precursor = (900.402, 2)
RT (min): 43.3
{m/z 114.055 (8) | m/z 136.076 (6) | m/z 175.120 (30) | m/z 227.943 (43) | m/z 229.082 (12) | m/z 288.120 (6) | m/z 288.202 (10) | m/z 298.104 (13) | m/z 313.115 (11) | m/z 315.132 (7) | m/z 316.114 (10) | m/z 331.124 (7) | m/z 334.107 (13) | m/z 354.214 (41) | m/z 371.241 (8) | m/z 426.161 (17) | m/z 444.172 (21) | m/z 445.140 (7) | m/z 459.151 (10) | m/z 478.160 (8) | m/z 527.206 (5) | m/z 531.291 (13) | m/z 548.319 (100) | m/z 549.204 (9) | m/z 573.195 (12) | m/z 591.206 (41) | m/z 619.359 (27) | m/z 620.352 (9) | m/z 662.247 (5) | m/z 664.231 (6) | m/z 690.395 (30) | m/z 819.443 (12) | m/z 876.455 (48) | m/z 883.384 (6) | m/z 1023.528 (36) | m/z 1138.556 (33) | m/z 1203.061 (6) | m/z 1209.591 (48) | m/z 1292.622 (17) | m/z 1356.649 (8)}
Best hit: (ac)-ADSQM(ox)ADFGEAAPYLR, probability 99%
Modified residues: acetylation on the N-terminus and oxidation on M5
Monoisotopic mass: 1798.7832 Da
Observed mass: 1798.789 Da
Fragment annotation:
- b1, 114.06
- imm Y, 136.08
- y1, 175.12
- b2, 229.08
- a3, 288.12
- y2, 288.20
- b3-H2O, 298.10
- internal DSQ-H2O, 313.12
- b3, 316.11
- internal DSQ, 331.12
- internal M(ox)AD, 334.11
- b4-H2O, 426.16
- b4, 444.17
- internal DSQM(ox), 478.16
- b5-CH4SO, 527.21
- y4-NH3, 531.29
- y4, 548.32
- b5-H2O, 573.20
- b5, 591.21
- y5, 619.36
- b6, 662.25
- y6, 690.40
- y7, 819.44
- y8, 876.46
- y9, 1023.53
- y10, 1138.56
- y11, 1209.59
- y12-CH4SO, 1292.62

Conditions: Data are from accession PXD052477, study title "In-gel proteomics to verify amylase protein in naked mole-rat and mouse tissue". Organisms in this study: Mus musculus and Heterocephalus glaber. Sample conditions: extract: in-gel tryptic digest. Protein digestion was performed with trypsin. Fragmentation by HCD; spectra measured on Orbitrap Exploris 480.